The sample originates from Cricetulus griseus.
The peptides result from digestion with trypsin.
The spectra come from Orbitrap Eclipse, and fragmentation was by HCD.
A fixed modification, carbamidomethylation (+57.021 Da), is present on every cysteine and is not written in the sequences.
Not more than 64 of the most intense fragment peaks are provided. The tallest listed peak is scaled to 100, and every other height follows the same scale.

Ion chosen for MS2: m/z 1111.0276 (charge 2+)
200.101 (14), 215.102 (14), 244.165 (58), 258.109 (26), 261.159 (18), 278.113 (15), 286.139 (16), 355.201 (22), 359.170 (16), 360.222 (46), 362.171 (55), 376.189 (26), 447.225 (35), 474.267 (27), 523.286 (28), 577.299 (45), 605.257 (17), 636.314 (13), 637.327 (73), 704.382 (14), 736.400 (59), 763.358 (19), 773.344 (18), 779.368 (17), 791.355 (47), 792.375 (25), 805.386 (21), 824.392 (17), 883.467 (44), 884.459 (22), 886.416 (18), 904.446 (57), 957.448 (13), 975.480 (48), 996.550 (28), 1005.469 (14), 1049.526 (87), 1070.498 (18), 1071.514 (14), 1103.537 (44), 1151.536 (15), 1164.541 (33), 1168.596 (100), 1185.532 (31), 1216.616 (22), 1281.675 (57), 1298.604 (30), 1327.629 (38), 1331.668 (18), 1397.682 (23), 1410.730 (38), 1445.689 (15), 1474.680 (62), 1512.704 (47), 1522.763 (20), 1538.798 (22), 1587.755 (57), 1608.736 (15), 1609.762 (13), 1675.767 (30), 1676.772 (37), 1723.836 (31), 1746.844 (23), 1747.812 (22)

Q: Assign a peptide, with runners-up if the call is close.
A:
* VDFLAYDVLDQYQMFEPK (confident)

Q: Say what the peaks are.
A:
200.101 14 ?
215.102 14 b2
244.165 58 y2
258.109 26 ?
261.159 18 ?
278.113 15 ?
286.139 16 ?
355.201 22 y3-H2O
359.170 16 ?
360.222 46 ?
362.171 55 b3
376.189 26 ?
447.225 35 ?
474.267 27 ?
523.286 28 ?
577.299 45 ?
605.257 17 ?
636.314 13 ?
637.327 73 ?
704.382 14 ?
736.400 59 ?
763.358 19 ?
773.344 18 ?
779.368 17 y6
791.355 47 ?
792.375 25 ?
805.386 21 ?
824.392 17 b7
883.467 44 ?
884.459 22 ?
886.416 18 ?
904.446 57 ?
957.448 13 ?
975.480 48 ?
996.550 28 ?
1005.469 14 ?
1049.526 87 ?
1070.498 18 y8
1071.514 14 ?
1103.537 44 ?
1151.536 15 ?
1164.541 33 ?
1168.596 100 ?
1185.532 31 y9
1216.616 22 ?
1281.675 57 ?
1298.604 30 y10
1327.629 38 ?
1331.668 18 ?
1397.682 23 y11
1410.730 38 ?
1445.689 15 ?
1474.680 62 ?
1512.704 47 y12
1522.763 20 ?
1538.798 22 ?
1587.755 57 ?
1608.736 15 ?
1609.762 13 ?
1675.767 30 y13
1676.772 37 y13 13C
1723.836 31 ?
1746.844 23 ?
1747.812 22 ?

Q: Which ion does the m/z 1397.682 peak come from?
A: The signal at m/z 1397.682 is annotated y11: the last 11 residues (VLDQYQMFEPK), charge 1+.

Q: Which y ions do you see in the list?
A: y2, y6, y8, y9, y10, y11, y12 and y13.

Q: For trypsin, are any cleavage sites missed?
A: Missed sites: 0.

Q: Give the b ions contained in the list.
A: b2, b3 and b7.